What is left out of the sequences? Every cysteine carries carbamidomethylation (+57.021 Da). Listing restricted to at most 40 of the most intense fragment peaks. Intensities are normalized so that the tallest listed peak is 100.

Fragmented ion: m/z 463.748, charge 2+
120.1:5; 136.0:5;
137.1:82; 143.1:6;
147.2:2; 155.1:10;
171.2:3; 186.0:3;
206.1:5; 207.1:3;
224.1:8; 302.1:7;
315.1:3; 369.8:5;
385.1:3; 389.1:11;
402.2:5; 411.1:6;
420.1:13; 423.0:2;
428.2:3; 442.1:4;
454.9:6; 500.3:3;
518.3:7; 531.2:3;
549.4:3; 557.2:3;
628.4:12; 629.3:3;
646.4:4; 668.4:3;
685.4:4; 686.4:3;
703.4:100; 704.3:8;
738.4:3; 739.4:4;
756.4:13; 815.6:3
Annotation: 155.1 -> y(1), 302.1 -> y(2), 389.1 -> y(3), 518.3 -> y(4), 646.4 -> y(5), 703.4 -> y(6), 420.1 -> y(7)++, 224.1 -> b(2), 137.1 -> y(1)-H2O, 500.3 -> y(4)-H2O, 628.4 -> y(5)-H2O, 685.4 -> y(6)-H2O, 206.1 -> b(2)-H2O, 120.1 -> imm F, 704.3 -> y(6) isotope
Interpretation: SK[Label:13C(6)15N(2)]GQESFK[Label:13C(6)15N(2)] (0.99)
Modifications: a heavy SILAC label on K2 and a heavy SILAC label on K8
Molecular formula: C27[13C]12H63N7[15N]4O14
Calculated monoisotopic mass: 925.4840 Da
Matched intensity: 74%
Backbone bonds with an ion: 7 of 7
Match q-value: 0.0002
Neutral mass: 925.481 Da
Order not shown by the fragments: none

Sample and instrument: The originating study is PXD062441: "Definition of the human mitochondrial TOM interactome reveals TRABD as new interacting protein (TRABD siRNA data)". Material from Homo sapiens was analysed. Sample details: strain: HEK293 Flp-In T-REx; material: whole cell lysate; medium: SILAC DMEM high glucose with 10% dialyzed FBS; time: 72 h after siRNA transfection; silac mix: TRABD siRNA versus non-targeting siRNA. Digestion: trypsin. Acquisition: HCD on Orbitrap Ascend. Fragment m/z values are accurate only to about 0.5.